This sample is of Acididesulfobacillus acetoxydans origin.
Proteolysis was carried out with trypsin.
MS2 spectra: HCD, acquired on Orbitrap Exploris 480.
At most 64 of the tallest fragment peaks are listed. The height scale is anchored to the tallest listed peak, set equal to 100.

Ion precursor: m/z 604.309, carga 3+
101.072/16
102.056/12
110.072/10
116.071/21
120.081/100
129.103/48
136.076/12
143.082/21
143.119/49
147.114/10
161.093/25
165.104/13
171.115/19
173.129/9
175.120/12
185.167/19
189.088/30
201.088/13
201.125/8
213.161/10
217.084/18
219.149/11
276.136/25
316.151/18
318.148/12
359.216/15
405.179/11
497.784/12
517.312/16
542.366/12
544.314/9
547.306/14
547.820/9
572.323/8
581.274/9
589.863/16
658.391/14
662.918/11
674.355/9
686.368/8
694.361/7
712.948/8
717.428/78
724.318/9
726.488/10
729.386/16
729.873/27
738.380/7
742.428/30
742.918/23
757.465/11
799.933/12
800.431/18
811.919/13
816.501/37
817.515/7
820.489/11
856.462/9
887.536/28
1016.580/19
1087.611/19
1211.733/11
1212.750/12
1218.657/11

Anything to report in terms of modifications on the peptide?
Negative.

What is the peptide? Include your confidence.
STFQEMAEAVISGNAKK
Posterior probability: 99%
Other contenders: none

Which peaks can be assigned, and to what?
101.072 -> immonium Q; 102.056 -> immonium E; 120.081 -> immonium F; 129.103 -> y1-H2O; 143.119 -> internal AV-CO; 147.114 -> y1; 161.093 -> a2; 171.115 -> internal AV; 173.129 -> internal IS-CO; 185.167 -> internal VI-CO; 189.088 -> b2; 201.088 -> internal AE; 201.125 -> internal IS; 213.161 -> internal VI; 276.136 -> internal FQ; 318.148 -> b3-H2O; 359.216 -> y7^2+; 405.179 -> internal FQE; 517.312 -> y5; 544.314 -> y11^2+; 674.355 -> y13^2+; 717.428 -> y7; 729.386 -> y14-H2O^2+; 729.873 -> y14-NH3^2+; 738.380 -> y14^2+; 811.919 -> y15^2+; 816.501 -> y8; 887.536 -> y9; 1016.580 -> y10; 1087.611 -> y11; 1218.657 -> y12

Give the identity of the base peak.
The peak at m/z 120.081 belongs to immonium F, i.e. the immonium ion of phenylalanine.

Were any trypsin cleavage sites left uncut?
Missed after K16; count 1.

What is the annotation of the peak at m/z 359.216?
The signal at m/z 359.216 corresponds to y7^2+, namely the last 7 residues (ISGNAKK), charge 2+.